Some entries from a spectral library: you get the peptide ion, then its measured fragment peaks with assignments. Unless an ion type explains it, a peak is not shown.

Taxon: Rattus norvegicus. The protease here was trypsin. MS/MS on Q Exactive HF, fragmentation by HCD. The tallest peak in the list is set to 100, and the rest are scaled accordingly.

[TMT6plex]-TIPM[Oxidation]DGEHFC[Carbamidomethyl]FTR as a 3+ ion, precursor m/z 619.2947
102.055 7 Imm-E
104.053 3 Imm-M
110.072 100 Imm-H
120.081 13 Imm-F
175.119 13 y1
230.171 34 cleaved tag
331.218 4 b1
434.201 4 y6++
444.306 11 b2
583.271 5 y4
597.958 8 precursor-CH4SO+++
730.331 11 y5
739.423 5 b5-CH4SO
867.395 5 y6
Assignment confidence: 95%

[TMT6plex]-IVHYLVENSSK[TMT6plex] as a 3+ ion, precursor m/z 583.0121
110.072 100 Imm-H
136.076 36 Imm-Y
230.171 32 cleaved tag
290.194 16 b3++
315.258 4 a1
343.255 11 b1
371.726 24 b4++
376.276 53 y1
428.268 8 b5++
442.325 7 b2
463.308 7 y2
477.804 4 b6++
550.341 7 y3
579.387 23 b3
664.386 14 y4
742.449 6 b4
775.420 4 y5-H2O
776.405 4 y5-NH3
793.429 13 y5
892.493 7 y6
Assignment confidence: 99%

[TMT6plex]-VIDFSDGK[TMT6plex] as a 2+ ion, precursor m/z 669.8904
120.081 4 Imm-F
230.171 40 cleaved tag
301.245 10 a1
329.239 12 b1
376.276 100 y1
433.297 15 y2
442.326 7 b2
557.348 15 b3
782.426 9 y5
791.455 3 b5
897.446 7 y6
906.474 10 b6
1010.536 6 y7
Assignment confidence: 99%